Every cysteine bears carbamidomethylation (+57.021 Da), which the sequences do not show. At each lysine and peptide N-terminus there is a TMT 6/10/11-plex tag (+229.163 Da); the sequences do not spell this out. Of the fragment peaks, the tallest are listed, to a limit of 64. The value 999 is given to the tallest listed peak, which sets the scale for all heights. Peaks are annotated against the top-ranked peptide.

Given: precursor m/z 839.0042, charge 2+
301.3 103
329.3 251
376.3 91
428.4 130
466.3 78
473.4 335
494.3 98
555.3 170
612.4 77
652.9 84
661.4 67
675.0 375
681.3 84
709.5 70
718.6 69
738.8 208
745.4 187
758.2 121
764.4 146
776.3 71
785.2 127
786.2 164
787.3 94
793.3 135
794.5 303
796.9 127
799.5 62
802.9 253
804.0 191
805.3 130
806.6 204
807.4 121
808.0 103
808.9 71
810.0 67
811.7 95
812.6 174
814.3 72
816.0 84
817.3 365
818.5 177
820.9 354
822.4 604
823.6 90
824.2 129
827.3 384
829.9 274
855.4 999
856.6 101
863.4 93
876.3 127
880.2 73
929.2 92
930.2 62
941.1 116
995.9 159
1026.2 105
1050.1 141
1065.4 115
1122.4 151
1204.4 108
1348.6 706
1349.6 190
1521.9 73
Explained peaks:
| m/z | ion |
|---|---|
| 376.3 | y1+ |
| 473.4 | y2+ |
| 661.4 | y4+ |
| 758.2 | y5+ |
| 855.4 | y6+ |
| 428.4 | y6++ |
| 1065.4 | y8+ |
| 1122.4 | y9+ |
| 1348.6 | y11+ |
| 675.0 | y11++ |
| 329.3 | b1+ |
| 555.3 | b3+ |
| 612.4 | b4+ |
| 709.5 | b5+ |
| 822.4 | b6+ |
| 301.3 | a1+ |
| 681.3 | a5+ |
| 829.9 | precursor-H2O++ |
| 823.6 | b6+ iso1 |
| 1349.6 | y11+ iso1 |
Interpretation: VPEGPIPPSTPK (99%)
Modified residues: only the fixed ones | Calculated mass: 1675.9915 Da | Cleavages seen: 9 of 11 | Source protein: Beta-galactosidase (GLB1, P16278) | Taxon: Homo sapiens | Residues the ladder does not order: P2-E3, S9-T10

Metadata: The sample was prepared from Homo sapiens. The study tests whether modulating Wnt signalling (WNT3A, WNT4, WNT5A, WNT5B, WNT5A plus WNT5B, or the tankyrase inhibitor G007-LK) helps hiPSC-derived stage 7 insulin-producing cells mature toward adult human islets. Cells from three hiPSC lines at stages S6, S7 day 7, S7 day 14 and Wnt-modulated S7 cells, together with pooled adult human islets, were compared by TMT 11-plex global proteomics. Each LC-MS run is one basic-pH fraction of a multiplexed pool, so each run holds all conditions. The sample: run type: fraction series; material: hiPSC-derived pancreatic endocrine cells and adult pancreatic islets (mixed in TMT pool); extract: basic pH reversed-phase peptide fraction. Protein digestion was performed with trypsin. Note that the data were acquired on Orbitrap Fusion with CID fragmentation. MS2 resolution: low (0.5 m/z tolerance).